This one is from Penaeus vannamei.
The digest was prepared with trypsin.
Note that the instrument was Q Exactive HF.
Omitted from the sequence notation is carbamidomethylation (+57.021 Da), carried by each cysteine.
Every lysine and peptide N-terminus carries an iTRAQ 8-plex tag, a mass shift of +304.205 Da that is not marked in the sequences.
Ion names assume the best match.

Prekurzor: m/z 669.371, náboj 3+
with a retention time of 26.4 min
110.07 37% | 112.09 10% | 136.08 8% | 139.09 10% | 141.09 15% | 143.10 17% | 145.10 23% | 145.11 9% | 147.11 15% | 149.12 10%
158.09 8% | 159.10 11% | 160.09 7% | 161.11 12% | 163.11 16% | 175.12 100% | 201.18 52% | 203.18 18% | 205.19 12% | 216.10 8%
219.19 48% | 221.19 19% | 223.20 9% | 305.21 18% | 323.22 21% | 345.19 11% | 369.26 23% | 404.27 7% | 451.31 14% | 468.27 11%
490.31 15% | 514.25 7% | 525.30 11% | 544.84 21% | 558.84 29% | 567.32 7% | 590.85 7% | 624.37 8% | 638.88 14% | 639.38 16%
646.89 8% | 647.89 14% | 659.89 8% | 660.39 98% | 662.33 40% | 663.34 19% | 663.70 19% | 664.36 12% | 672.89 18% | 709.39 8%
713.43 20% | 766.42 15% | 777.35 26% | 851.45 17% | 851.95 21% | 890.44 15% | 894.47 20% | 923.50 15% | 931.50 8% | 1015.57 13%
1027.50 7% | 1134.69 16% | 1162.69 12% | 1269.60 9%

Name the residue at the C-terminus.
R, arginine.

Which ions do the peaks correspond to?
{"175.12": "y(1)", "662.33": "y(5)", "777.35": "y(6)", "890.44": "y(7)", "1027.50": "y(8)", "514.25": "y(8)++", "1269.60": "y(11)", "369.26": "b(1)++", "490.31": "b(4)++", "558.84": "b(5)++", "672.89": "b(7)++", "158.09": "y(1)-NH3", "663.70": "precursor-NH3+++", "110.07": "imm(H)", "112.09": "imm(R-NH3)"}

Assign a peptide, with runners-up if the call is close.
KAGNHIDIMNER
P(correct): 99%

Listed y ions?
y1, y5, y6, y7, y8 and y11.

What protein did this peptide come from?
Hemocyanin subunit L1 (A0A059TGC6), residues 331 to 342; it is shared, with other genes numbering 6.

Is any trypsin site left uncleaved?
1 altogether: after K1.

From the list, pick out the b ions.
b1, b4, b5 and b7.